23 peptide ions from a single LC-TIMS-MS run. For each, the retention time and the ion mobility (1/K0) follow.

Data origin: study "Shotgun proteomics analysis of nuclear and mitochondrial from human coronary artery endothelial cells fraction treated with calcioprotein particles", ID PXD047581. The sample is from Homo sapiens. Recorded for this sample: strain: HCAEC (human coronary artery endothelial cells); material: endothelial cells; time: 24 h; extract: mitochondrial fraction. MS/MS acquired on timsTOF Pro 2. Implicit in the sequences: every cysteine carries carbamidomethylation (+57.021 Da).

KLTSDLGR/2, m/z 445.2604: 8.4 min, 1/K0 0.815
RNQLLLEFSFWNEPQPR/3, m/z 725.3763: 46.3 min, 1/K0 0.867
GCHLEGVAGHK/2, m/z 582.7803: 7.3 min, 1/K0 0.875
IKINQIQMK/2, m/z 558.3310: 16.3 min, 1/K0 0.884
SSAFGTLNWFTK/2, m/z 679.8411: 42.8 min, 1/K0 0.946
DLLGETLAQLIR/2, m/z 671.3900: 52.7 min, 1/K0 0.973
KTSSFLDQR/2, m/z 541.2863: 10.1 min, 1/K0 0.858
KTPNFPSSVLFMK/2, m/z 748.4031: 35.0 min, 1/K0 0.992
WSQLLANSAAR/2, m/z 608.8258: 21.6 min, 1/K0 0.910
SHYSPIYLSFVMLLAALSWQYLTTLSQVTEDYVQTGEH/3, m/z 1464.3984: 54.7 min, 1/K0 1.231
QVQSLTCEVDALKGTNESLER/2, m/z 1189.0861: 30.9 min, 1/K0 1.263
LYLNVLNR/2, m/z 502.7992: 30.9 min, 1/K0 0.853
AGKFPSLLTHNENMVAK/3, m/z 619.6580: 22.7 min, 1/K0 0.934
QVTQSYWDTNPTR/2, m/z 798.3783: 20.0 min, 1/K0 1.023
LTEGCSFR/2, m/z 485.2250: 10.9 min, 1/K0 0.808
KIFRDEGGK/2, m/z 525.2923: 7.0 min, 1/K0 0.824
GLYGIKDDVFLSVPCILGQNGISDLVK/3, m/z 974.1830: 52.0 min, 1/K0 1.032
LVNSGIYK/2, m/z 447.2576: 12.5 min, 1/K0 0.799
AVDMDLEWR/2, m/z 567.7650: 31.6 min, 1/K0 0.875
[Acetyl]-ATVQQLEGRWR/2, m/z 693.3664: 30.3 min, 1/K0 0.986
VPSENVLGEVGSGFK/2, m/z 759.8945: 34.2 min, 1/K0 1.008
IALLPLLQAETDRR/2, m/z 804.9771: 43.0 min, 1/K0 1.111
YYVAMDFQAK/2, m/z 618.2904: 28.4 min, 1/K0 0.913